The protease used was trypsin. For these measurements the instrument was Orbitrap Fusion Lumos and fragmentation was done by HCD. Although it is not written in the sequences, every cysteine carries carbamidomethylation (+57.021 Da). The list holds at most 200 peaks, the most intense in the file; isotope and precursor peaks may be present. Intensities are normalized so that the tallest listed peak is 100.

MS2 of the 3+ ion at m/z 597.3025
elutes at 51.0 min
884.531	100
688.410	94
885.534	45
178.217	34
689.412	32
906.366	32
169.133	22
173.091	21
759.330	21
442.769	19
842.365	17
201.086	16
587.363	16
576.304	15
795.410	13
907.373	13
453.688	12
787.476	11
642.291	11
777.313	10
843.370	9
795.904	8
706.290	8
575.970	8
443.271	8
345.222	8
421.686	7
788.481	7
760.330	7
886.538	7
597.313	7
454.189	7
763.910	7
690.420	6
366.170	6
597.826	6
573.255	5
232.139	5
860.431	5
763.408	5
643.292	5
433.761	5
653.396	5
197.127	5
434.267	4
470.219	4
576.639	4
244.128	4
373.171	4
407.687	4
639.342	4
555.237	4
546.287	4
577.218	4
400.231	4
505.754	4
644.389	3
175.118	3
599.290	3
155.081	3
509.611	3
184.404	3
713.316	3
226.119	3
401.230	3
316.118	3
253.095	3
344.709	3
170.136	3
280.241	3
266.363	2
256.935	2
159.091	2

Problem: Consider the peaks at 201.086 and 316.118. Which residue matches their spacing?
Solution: Delta = 115.032; match: aspartate (D) (residue mass 115.027).

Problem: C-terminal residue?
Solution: R = arginine.

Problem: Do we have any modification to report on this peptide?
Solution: Yes. To be listed: oxidation on M7 and a diglycine remnant of ubiquitin on K11.

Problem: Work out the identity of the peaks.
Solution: 159.091 imm W, 169.133 internal PV-28, 170.136 internal PV-28 M+1, 173.091 a2, 175.118 y1, 197.127 internal PV, 201.086 b2, 232.139 y2, 244.128 internal DK, 316.118 b3, 344.709 y5^2, 345.222 y3, 373.171 internal EDK, 433.761 y7-18^2, 434.267 y7-18^2 M+1, 442.769 y7^2, 443.271 y7^2 M+1, 453.688 b7^2, 454.189 b7^2 M+1, 555.237 b5-18, 573.255 b5, 575.970 prec-64^3, 576.304 prec-64^3 M+1, 576.639 prec-64^3 M+2, 587.363 y4, 653.396 internal PVTK[+114.0429]L, 688.410 y5, 689.412 y5 M+1, 690.420 y5 M+2, 759.330 b6, 760.330 b6 M+1, 763.408 y12-64^2, 763.910 y12-64^2 M+1, 787.476 y6, 788.481 y6 M+1, 795.410 y12^2, 842.365 b7-64, 843.370 b7-64 M+1, 884.531 y7, 885.534 y7 M+1, 886.538 y7 M+2, 906.366 b7, 907.373 b7 M+1

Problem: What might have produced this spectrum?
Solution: AEDKEWM[+15.9949]PVTK[+114.0429]LGR
P(correct): 99%

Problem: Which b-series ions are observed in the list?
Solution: b2, b3, b5, b6 and b7.

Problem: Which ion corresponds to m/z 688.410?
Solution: The ion observed at m/z 688.410 is y5. It represents the last 5 residues (TKLGR), charge 1+.

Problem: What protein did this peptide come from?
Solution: Small ribosomal subunit protein uS5 (RPS2, P15880), residues 55 to 68.

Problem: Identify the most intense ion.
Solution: The peak at m/z 884.531 belongs to y7, i.e. the last 7 residues (PVTKLGR), charge 1+.